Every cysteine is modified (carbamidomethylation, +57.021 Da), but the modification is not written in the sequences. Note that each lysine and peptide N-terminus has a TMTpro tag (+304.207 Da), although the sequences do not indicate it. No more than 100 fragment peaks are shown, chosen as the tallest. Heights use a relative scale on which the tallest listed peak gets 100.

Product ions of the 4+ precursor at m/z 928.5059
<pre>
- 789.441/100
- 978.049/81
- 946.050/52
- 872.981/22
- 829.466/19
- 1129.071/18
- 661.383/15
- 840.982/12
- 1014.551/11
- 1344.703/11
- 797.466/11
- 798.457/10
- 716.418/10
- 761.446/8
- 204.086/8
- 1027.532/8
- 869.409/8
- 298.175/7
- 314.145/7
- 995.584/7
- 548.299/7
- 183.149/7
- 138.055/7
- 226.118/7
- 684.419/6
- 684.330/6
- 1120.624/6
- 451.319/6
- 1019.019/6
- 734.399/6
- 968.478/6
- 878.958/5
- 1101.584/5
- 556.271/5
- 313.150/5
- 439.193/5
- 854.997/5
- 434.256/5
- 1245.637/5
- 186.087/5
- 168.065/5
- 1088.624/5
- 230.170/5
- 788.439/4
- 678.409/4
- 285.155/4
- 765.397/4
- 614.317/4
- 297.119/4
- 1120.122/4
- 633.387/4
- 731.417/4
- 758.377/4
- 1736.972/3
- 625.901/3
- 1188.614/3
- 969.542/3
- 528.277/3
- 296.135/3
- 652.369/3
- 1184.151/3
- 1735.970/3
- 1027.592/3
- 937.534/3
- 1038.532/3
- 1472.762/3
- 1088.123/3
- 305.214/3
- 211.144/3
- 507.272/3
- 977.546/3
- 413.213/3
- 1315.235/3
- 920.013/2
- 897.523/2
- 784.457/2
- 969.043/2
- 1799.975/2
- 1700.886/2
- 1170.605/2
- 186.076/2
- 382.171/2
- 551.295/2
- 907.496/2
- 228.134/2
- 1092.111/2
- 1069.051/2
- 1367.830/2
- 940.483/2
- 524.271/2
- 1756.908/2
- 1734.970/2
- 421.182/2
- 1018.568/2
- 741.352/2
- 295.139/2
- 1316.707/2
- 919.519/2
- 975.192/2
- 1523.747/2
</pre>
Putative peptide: ENLQPQSSGVQGQVPISPEPLQRPEM(ox)LK 99%
Mods: oxidation on M26 | Theoretical neutral mass: 3709.9958 Da | Precursor mass error: -0.4 ppm | Share of listed intensity explained: 72% | Bonds covered: 17 of 27 | Source protein: CUE domain-containing protein 2 (CUEDC2, Q9H467) | Position in protein: 94-121 | Organism: Homo sapiens
Identified fragments:
183.149  internal PI-CO
186.087  internal QG
211.144  internal PI
226.118  internal QP
228.134  internal NL
285.155  internal GVQ
295.139  internal PQS-H2O
298.175  internal PIS
305.214  tag ion
313.150  internal PQS
314.145  internal QGQ
413.213  internal VQGQ
434.256  b1
451.319  y1
524.271  internal PISPE
548.299  b2
556.271  internal PQSSGV
633.387  a3
652.369  y14+++
661.383  b3
684.419  y9-CH4SO++
716.418  y9++
761.446  a4
789.441  b4
797.466  y11-CH4SO++
829.466  y11++
840.982  y12-CH4SO++
872.981  y12++
919.519  y5-H2O
937.534  y5
946.050  y14-CH4SO++
969.043  y14-H2O++
969.542  y14-NH3++
978.049  y14++
995.584  y15-CH4SO++
1014.551  b6
1027.592  y15++
1088.123  y17-CH4SO++
1088.624  y17-CH4SO++ 13C
1101.584  b7
1120.122  y17++
1120.624  y17++ 13C
1170.605  b8-H2O
1184.151  y18++
1188.614  b8
1245.637  b9
1316.707  a10
1344.703  b10
1367.830  y9-CH4SO
1472.762  b11
1756.908  b14

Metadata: Species of origin: Homo sapiens. Recorded for this sample: strain: GSC456; material: glioblastoma stem cells; health: glioblastoma; fraction: 04. Digestion of the proteins employed trypsin. Mass spectrometer Orbitrap Fusion Lumos, fragmentation HCD.